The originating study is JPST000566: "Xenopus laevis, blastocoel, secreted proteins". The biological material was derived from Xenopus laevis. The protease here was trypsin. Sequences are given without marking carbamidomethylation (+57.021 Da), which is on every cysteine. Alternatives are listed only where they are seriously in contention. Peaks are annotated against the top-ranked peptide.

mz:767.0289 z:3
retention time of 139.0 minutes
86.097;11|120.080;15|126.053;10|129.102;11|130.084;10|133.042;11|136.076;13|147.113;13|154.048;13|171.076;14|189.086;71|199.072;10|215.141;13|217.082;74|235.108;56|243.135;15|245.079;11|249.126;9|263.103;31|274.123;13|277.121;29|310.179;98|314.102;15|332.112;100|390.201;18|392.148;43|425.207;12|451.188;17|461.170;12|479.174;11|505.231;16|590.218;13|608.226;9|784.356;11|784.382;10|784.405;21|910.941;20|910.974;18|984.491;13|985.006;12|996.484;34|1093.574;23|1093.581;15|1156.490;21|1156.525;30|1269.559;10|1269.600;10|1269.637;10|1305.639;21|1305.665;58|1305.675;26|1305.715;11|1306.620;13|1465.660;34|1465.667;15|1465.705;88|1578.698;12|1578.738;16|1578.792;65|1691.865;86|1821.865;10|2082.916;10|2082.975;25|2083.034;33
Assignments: 86.097 [L/I immonium] | 120.080 [F immonium] | 129.102 [y1-H2O] | 130.084 [y1-NH3] | 133.042 [C(cam) immonium] | 136.076 [Y immonium] | 147.113 [y1] | 189.086 [a2] | 199.072 [b2-H2O] | 215.141 [EL-CO internal] | 217.082 [b2] | 235.108 [DF-CO internal] | 243.135 [EL internal] | 245.079 [ED internal] | 249.126 [FE-CO internal] | 263.103 [DF internal] | 274.123 [LC internal] | 277.121 [FE internal] | 310.179 [y2] | 314.102 [b3-H2O] | 332.112 [b3] | 390.201 [FEL internal] | 392.148 [EDF internal] | 425.207 [y3] | 451.188 [a4] | 461.170 [b4-H2O] | 479.174 [b4] | 505.231 [DFEL internal] | 590.218 [b5-H2O] | 608.226 [b5] | 910.941 [y16++] | 984.491 [y17++] | 985.006 [y17++ M+1] | 1093.574 [y10] | 1305.639 [y12] | 1465.667 [y13] | 1578.738 [y14] | 1691.865 [y15] | 2082.975 [y18]
Candidate: SEDFELLCPDGSRAPVTDYK - confident
Modifications: only the fixed ones
Elemental formula: C99H151N25O36S
Share of listed intensity explained: 63%
Measured neutral mass: 2298.065 Da
Order taken from the database: S1-E2, P9-D10, G11-T17